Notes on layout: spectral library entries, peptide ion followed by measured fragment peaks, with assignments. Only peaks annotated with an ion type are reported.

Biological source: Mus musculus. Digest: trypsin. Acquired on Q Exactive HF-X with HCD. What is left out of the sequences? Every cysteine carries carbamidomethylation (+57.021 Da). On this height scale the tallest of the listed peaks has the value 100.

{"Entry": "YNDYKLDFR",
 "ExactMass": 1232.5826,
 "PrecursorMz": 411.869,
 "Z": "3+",
 "peak_list": [[112.087, 2, "immonium R-NH3"], [120.081, 42, "immonium F"], [136.076, 100, "immonium Y"], [175.119, 10, "y1"], [201.123, 15, "internal-LD-CO"], [202.082, 2, "internal-ND-CO"], [229.119, 2, "internal-LD"], [230.078, 7, "internal-ND"], [261.087, 3, "b2-NH3"], [278.113, 4, "b2"], [292.167, 4, "internal-YK"], [322.188, 47, "y2"], [339.699, 6, "y5++"], [357.215, 2, "internal-KLD"], [376.114, 2, "b3-NH3"], [393.143, 5, "b3"], [421.232, 9, "y6++"], [437.216, 12, "y3"], [478.745, 5, "y7++"], [520.278, 3, "internal-DYKL"], [527.255, 6, "y8-NH3++"], [535.766, 8, "y8++"], [550.299, 22, "y4"], [678.396, 10, "y5"], [841.461, 3, "y6"]]}
Confidence in the match: near certain, 99%

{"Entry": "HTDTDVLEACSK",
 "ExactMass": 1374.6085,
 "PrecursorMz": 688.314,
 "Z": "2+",
 "peak_list": [[102.056, 9, "immonium E"], [110.072, 100, "immonium H"], [129.103, 46, "y1-H2O"], [130.087, 3, "y1-NH3"], [133.043, 10, "immonium C(cam)"], [147.113, 15, "y1"], [201.088, 5, "internal-EA"], [211.120, 8, "a2"], [216.136, 5, "y2-H2O"], [221.105, 3, "b2-H2O"], [234.146, 18, "y2"], [239.114, 40, "b2"], [316.152, 5, "internal-TDV"], [354.141, 4, "b3"], [394.175, 16, "y3"], [465.212, 23, "y4"], [552.213, 4, "b5-H2O"], [570.222, 8, "b5"], [594.257, 10, "y5"], [669.279, 9, "b6"], [679.308, 83, "p-H2O++"], [707.338, 10, "y6"], [764.361, 3, "b7-H2O"], [782.375, 6, "b7"], [806.420, 8, "y7"], [911.418, 7, "b8"], [964.447, 3, "b9-H2O"], [982.459, 8, "b9"], [1022.499, 8, "y9"], [1137.513, 23, "y10"], [1238.560, 19, "y11"]]}
Confidence in the match: near certain, 99%

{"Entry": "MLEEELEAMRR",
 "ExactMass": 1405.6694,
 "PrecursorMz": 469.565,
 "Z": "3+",
 "peak_list": [[102.055, 5, "immonium E"], [104.053, 35, "immonium M"], [112.087, 3, "immonium R-NH3"], [158.093, 2, "y1-NH3"], [175.119, 15, "y1"], [215.140, 5, "internal-LE-CO"], [217.137, 85, "a2"], [231.098, 2, "internal-EE-CO"], [241.083, 4, "internal-EE-H2O"], [243.134, 6, "internal-LE"], [245.132, 14, "b2"], [259.093, 4, "internal-EE"], [267.153, 5, "y4++"], [370.126, 3, "internal-EEE-H2O"], [388.136, 2, "internal-EEE"], [388.214, 10, "y6++"], [452.738, 12, "y7++"], [508.250, 5, "y8-H2O++"], [516.268, 4, "y4-NH3"], [517.262, 33, "y8++"], [533.297, 3, "y4"], [572.775, 20, "y9-H2O++"], [581.780, 100, "y9++"], [638.322, 70, "y10++"], [645.315, 5, "y5-NH3"], [758.392, 3, "y6-NH3"]]}
Confidence in the match: near certain, 99%

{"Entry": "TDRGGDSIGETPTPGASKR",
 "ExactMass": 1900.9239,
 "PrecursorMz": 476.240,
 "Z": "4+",
 "peak_list": [[102.055, 20, "immonium E"], [158.092, 16, "y1-NH3"], [175.120, 100, "y1"], [308.182, 50, "y6++"], [358.708, 23, "y7++"], [398.226, 14, "y8-H2O++"], [407.234, 59, "y8++"], [448.751, 16, "y9-H2O++"], [457.758, 33, "y9++"], [513.272, 23, "y10-H2O++"], [541.783, 16, "y11-H2O++"], [542.281, 17, "y11-NH3++"], [550.791, 29, "y11++"], [602.254, 37, "b6"], [615.359, 92, "y6"], [671.278, 33, "b7-H2O"], [689.284, 99, "b7"], [802.372, 14, "b8"], [813.460, 46, "y8"], [859.395, 14, "b9"]]}
Confidence in the match: near certain, 99%